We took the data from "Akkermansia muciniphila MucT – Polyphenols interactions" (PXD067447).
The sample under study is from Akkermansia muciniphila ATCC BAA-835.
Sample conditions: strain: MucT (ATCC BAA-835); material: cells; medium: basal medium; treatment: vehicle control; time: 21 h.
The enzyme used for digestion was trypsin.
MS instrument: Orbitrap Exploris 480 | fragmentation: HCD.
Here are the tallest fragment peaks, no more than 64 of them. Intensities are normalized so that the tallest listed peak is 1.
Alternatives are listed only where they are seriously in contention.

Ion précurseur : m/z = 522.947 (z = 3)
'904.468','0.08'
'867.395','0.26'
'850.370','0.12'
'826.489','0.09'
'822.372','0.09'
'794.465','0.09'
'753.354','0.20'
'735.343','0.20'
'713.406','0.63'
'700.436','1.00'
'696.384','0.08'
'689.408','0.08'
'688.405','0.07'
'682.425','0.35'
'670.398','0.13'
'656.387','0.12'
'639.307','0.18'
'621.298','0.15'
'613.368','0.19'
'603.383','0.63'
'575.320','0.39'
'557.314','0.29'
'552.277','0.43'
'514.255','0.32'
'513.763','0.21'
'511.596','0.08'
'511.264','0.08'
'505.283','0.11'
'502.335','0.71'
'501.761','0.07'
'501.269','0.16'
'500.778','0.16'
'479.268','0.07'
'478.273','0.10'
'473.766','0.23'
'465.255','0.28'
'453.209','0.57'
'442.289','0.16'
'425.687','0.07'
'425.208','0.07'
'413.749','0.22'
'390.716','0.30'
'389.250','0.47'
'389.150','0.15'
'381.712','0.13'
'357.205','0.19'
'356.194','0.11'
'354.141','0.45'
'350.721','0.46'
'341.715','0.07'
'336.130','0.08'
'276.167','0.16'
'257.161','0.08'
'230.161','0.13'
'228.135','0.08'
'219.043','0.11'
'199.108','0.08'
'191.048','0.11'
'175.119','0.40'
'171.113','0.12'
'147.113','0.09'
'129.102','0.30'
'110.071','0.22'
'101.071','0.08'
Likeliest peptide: DTHVVSNNPTLLTR (99%)
Elemental formula: C66H111N21O23
Share of listed intensity explained: 53%
Bonds covered: 11 of 13
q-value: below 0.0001
Stretches of unproven order: D1-H3
Identified fragments:
- 175.119: y1+
- 276.167: y2+
- 389.250: y3+
- 502.335: y4+
- 603.383: y5+
- 700.436: y6+
- 350.721: y6++
- 354.141: b3+
- 453.209: b4+
- 552.277: b5+
- 639.307: b6+
- 753.354: b7+
- 867.395: b8+
- 682.425: y6-H2O+
- 341.715: y6-H2O++
- 336.130: b3-H2O+
- 621.298: b6-H2O+
- 735.343: b7-H2O+
- 850.370: b8-NH3+
- 425.687: b8-NH3++
- 171.113: int. PT-CO
- 199.108: int. PT
- 110.071: imm H